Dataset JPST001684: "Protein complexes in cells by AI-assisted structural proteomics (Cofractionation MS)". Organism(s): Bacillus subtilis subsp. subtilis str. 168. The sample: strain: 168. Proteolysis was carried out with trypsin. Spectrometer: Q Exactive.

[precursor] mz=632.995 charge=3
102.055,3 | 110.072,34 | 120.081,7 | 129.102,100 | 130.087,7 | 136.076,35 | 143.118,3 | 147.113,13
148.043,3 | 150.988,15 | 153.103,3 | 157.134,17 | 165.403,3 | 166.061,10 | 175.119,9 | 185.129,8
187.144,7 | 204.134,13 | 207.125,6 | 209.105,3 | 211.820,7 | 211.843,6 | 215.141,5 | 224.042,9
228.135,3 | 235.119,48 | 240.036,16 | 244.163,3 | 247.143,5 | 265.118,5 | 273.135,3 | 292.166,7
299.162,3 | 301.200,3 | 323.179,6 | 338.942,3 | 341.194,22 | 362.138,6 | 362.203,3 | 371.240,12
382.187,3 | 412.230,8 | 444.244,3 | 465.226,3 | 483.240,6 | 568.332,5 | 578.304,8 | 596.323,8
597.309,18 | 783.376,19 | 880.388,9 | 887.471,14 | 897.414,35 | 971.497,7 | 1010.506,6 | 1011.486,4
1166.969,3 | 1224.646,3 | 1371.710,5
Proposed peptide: YKPHFTIINGENAAHGK [0.99]
Explained intensity: 70%; Bond coverage: 11 of 16; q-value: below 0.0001; Species: Bacillus subtilis; Neutral mass: 1895.963 Da; Stretches of unproven order: Y1-K2, P3-H4, T6-I7, G10-E11, N12-A13
Peaks accounted for:
- y1-H2O, 129.10
- int. PH, 235.12
- imm Y, 136.08
- y9, 897.41
- imm H, 110.07
- y3, 341.19
- y8, 783.38
- y6, 597.31
- b7, 887.47
- y2, 204.13
- y1, 147.11
- y9-NH3, 880.39
- int. PHFTI, 596.32
- y4, 412.23
- b2, 292.17
- y1-NH3, 130.09
- imm F, 120.08
- int. TI-CO, 187.14
- int. PH-CO, 207.13
- y10, 1010.51
- int. TI, 215.14
- y13, 1371.71
- imm E, 102.06
- int. AH, 209.11
- y12, 1224.65
- b7^2, 444.24
- int. PHF, 382.19
- int. IN, 228.14
- y6^2, 299.16